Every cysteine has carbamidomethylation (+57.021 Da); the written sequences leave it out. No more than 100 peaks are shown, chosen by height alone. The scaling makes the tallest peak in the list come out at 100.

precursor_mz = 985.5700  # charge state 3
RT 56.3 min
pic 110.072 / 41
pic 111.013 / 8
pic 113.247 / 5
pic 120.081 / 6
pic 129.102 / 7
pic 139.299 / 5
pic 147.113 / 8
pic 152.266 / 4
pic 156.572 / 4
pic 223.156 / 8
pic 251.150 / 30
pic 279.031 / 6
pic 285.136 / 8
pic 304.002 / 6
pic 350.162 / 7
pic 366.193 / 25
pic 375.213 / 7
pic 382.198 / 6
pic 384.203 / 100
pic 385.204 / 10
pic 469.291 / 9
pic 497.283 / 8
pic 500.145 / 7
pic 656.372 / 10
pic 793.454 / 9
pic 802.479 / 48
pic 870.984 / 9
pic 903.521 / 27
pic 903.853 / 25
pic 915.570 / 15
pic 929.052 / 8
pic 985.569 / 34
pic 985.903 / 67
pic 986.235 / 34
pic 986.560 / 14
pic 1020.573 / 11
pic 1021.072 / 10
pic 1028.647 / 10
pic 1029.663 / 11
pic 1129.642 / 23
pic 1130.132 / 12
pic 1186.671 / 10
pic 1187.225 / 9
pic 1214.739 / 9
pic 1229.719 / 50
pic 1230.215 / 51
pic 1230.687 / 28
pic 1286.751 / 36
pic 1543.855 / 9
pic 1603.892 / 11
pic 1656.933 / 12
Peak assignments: 110.072 is Imm-H, 120.081 is Imm-F, 129.102 is y1-H2O, 147.113 is y1, 223.156 is internal HL-CO, 251.150 is internal HL, 285.136 is internal FH, 366.193 is b3-H2O, 384.203 is b3, 385.204 is b3 iso1, 469.291 is a4, 497.283 is b4, 656.372 is internal PFVQAL, 793.454 is b14-H2O²⁺, 802.479 is y7, 870.984 is b15²⁺, 903.521 is y23³⁺, 903.853 is y23³⁺ iso1, 915.570 is y8, 929.052 is y15²⁺, 985.569 is precursor³⁺, 985.903 is precursor³⁺ iso1, 986.235 is precursor³⁺ iso2, 1020.573 is b17²⁺, 1021.072 is b17²⁺ iso1, 1028.647 is y9, 1129.642 is y19²⁺, 1214.739 is y10, 1229.719 is y21²⁺, 1230.215 is y21²⁺ iso1, 1603.892 is b14
Top hit: VFHLSLSQSVVLRHHWILPFVQALK
How sure: high
Mods: none
Chemical formula: C142H220N38O31
Theoretical neutral mass: 2953.6807 Da
Precursor error: +2.5 ppm
Cleavages seen: 11 of 24
Protein: U6 snRNA phosphodiesterase 1 (USB1, Q9BQ65)
Position in protein: 118-142
Protein's organism: Homo sapiens
Neutral mass: 2953.688 Da
Order taken from the database: V1-F2, S5-L6, S7-V10, V11-H14, P19-L24

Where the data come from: The sample material stems from Homo sapiens. The digest was prepared with trypsin. These are HCD spectra.